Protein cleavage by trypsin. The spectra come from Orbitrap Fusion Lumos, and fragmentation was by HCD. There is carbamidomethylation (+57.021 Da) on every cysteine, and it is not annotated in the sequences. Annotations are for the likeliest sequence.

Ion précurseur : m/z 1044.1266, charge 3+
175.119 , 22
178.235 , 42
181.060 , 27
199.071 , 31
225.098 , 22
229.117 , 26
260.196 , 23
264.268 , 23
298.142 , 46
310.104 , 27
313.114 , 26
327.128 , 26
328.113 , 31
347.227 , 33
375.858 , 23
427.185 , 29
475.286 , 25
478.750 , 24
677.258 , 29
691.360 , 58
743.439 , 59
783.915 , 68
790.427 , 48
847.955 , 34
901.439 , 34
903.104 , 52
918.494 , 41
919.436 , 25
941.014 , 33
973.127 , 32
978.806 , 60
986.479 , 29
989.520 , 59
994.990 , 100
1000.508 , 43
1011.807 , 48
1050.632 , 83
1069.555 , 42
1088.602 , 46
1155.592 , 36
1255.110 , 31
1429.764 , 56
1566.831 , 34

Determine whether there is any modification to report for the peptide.
Yes - phosphorylation on S3 and phosphorylation on S6.

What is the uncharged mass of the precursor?
By the relation M = (m/z − 1.00728) × 3, M is 3129.358 Da.

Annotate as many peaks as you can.
783.92 -> y16^2, 989.52 -> y9, 691.36 -> y6, 1429.76 -> y15, 298.14 -> b3-H3PO4, 1088.60 -> y10, 1069.56 -> y21^2, 918.49 -> y8, 1155.59 -> y23^2, 1566.83 -> y16, 847.96 -> y17^2, 347.23 -> y3, 427.19 -> b4-H3PO4, 229.12 -> b2, 475.29 -> y4, 260.20 -> y2

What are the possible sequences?
1. VES[Phospho]EES[Phospho]GDEEGKKHGGGGIVANLSEQSLK | 0.99

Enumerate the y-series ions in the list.
y2, y3, y4, y6, y8, y9, y10, y15, y16, y17, y21 and y23.

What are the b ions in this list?
b2.

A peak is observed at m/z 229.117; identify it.
Ion b2 is the peak at m/z 229.117: the first 2 residues (VE), charge 1+.

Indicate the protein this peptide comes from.
Protein phosphatase 1 regulatory subunit 7 (Ppp1r7, Q3UM45), residues 22 to 50.